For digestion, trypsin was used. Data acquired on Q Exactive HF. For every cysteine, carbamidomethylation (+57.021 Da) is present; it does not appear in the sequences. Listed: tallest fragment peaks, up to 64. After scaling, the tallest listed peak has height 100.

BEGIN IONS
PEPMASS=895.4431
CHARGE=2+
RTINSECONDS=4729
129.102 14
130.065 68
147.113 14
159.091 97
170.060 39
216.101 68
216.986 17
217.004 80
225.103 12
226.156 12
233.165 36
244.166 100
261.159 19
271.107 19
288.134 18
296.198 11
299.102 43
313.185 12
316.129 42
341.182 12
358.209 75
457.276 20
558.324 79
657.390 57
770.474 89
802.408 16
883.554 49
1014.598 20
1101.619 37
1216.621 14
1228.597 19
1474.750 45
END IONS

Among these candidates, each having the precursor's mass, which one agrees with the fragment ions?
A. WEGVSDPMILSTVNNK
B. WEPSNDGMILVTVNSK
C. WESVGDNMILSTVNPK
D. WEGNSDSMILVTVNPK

Answer: D (WEGNSDSMILVTVNPK). Number of matched b and y ions: 5 for A, 4 for B, 8 for C and 13 for D.

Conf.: 99%
Ions assigned: {"244.166": "y2", "159.091": "immonium W", "770.474": "y7", "558.324": "y5", "358.209": "y3", "657.390": "y6", "883.554": "y8", "1474.750": "y14", "316.129": "b2", "1101.619": "y10", "457.276": "y4", "1014.598": "y9", "288.134": "a2", "802.408": "y15²⁺", "129.102": "y1-H2O", "147.113": "y1", "341.182": "y3-NH3", "226.156": "y2-H2O"}